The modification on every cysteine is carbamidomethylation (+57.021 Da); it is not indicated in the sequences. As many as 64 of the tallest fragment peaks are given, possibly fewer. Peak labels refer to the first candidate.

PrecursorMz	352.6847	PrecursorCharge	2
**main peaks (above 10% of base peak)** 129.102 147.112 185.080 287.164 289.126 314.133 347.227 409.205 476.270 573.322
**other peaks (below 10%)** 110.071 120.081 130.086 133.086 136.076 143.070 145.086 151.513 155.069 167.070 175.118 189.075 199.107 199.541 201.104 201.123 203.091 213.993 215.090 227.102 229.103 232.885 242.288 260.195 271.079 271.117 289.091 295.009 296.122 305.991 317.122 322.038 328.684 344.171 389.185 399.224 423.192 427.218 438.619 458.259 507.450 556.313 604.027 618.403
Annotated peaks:
* 147.11 = y1 +K
* 260.20 = y2 +I
* 347.23 = y3 +S
* 476.27 = y4 +E
* 573.32 = y5 +P
* 287.16 = y5^2
* 129.10 = y1-18
* 130.09 = y1-17
* 458.26 = y4-18
* 201.10 = a2
* 344.17 = p-17^2
* 199.11 = int. PE-28
* 201.12 = int. SI
* 227.10 = int. PE
* 296.12 = int. PES-18
* 314.13 = int. PES
* 427.22 = int. PESI
Candidates, best first: {"MPESIK": 0.50, "MPESLK": 0.50}
I/L variants: identical fragment masses.
Observed mass: 703.355 Da

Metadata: The sample originates from Homo sapiens. The protein sample was treated with trypsin for digestion. Acquired with HCD fragmentation.